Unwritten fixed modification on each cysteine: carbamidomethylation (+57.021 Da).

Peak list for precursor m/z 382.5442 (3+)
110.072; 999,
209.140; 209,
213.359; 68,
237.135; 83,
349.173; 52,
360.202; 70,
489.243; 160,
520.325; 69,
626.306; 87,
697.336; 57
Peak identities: 360.202 (y_3+) | 489.243 (y_4+) | 626.306 (y_5+) | 697.336 (y_6+) | 349.173 (y_6++) | 237.135 (b_2+) | 520.325 (b_5+) | 209.140 (a_2+) | 110.072 (H immonium)
What it could be: {"HVVLAHEQGR": "likely", "HVVIAHEQGR": "unlikely"}

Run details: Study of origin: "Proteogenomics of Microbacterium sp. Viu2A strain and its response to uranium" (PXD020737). The sample is from Microbacterium sp. Sample conditions: strain: Viu2A. The digestion used trypsin. Instrument | Q Exactive HF.